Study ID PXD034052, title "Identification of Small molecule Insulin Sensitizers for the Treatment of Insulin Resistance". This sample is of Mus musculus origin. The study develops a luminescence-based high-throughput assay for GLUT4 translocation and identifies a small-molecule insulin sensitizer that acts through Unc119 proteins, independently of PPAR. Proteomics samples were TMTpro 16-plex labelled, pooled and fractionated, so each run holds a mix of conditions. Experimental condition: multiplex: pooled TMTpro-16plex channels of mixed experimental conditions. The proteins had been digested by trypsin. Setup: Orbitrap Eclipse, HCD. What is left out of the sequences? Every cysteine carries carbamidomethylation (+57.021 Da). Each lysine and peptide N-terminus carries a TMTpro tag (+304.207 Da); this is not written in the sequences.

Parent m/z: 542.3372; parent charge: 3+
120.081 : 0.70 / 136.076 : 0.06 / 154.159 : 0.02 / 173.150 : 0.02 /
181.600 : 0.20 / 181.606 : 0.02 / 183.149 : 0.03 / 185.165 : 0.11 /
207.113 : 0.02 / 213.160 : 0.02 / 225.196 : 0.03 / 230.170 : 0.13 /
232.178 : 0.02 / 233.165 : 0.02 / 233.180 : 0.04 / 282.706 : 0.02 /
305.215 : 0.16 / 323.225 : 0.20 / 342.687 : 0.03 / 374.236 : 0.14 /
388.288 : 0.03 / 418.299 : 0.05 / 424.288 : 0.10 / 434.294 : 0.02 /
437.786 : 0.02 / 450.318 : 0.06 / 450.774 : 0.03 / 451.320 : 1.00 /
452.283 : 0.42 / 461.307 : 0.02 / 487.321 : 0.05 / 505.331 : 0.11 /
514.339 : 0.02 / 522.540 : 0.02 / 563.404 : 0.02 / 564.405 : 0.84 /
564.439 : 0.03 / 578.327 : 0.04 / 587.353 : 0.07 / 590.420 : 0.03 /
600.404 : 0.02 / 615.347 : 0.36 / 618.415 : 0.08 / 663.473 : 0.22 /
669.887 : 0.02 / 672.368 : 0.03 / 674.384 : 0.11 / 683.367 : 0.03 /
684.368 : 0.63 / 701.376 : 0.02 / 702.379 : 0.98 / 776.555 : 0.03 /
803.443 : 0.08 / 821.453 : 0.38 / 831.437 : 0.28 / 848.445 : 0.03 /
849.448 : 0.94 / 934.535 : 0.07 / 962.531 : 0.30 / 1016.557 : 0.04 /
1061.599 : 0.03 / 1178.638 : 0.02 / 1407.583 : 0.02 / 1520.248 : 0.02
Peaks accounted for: y(1) = 451.320 | b(3) = 702.379 | b(4) = 849.448 | y(2) = 564.405 | imm. F = 120.081 | b(3)-H2O = 684.368 | b(1) = 452.283 | a(4) = 821.453 | b(2) = 615.347 | b(5) = 962.531 | b(4)-H2O = 831.437 | y(3) = 663.473 | whole tag = 305.215 | int(LV-CO) = 185.165 | a(3) = 674.384 | a(1) = 424.288 | a(5) = 934.535 | imm. Y = 136.076 | y(4) = 776.555 | b(6) = 1061.599 | y(1)-NH3 = 434.294 | int(LV) = 213.160 | y(2)²⁺ = 282.706
Proposed sequence: FYSFLVLK
Conf.: 99%
Molecular formula: C69[13C]14H127N11[15N]4O17
Precursor error: +0.8 ppm
Backbone bonds with an ion: 7 of 7
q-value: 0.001
Protein: Double-strand-break repair protein rad21 homolog (Rad21, Q61550)
Protein's organism: Mus musculus